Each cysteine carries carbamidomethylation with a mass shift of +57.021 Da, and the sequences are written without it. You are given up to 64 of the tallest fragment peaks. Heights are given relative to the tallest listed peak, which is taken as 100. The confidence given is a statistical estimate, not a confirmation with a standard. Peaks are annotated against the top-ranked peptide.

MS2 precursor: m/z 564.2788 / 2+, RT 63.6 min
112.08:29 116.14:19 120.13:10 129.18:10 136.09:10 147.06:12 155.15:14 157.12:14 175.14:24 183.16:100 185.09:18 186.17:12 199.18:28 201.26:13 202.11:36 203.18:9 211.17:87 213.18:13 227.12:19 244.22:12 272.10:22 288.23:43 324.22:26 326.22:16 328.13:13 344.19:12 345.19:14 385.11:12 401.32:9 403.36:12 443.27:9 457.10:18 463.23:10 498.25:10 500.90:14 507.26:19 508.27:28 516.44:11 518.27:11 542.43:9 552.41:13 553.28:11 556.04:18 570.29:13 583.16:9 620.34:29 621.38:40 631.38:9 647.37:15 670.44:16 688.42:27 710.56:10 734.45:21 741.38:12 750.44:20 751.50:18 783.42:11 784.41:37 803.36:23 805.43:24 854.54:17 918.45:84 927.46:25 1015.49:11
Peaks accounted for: y1 +R (175.14); y4 +NAF (507.26); y5 +L (620.34); y6 +Y (783.42); b2 +SN (202.11); b3 +E[Methyl] (345.19); b4 +Y (508.27); b5 +L (621.38); y1-H2O (157.12); b2-NH3 (185.09); b3-NH3 (328.13); imm(F) (120.13); imm(Y) (136.09)
Assignment: SNE[Methyl]YLNAFR
Probability correct: 90%
Mods: methylation on E3; Theoretical neutral mass: 1126.5407 Da; Precursor error: +2.1 ppm; Explained intensity: 20%; Cleavages seen: 5 of 8; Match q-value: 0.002; Neutral mass: 1126.543 Da; Residues the ladder does not order: S1-N2, N6-F8

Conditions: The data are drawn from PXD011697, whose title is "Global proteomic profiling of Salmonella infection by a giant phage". The specimen is from Salmonella phage SPN3US. Recorded for this sample: material: cells; medium: M9CA medium with glucose. The digest was prepared with trypsin. Tandem mass spectra were obtained on Orbitrap Fusion Lumos. Fragment tolerance: 0.5 m/z.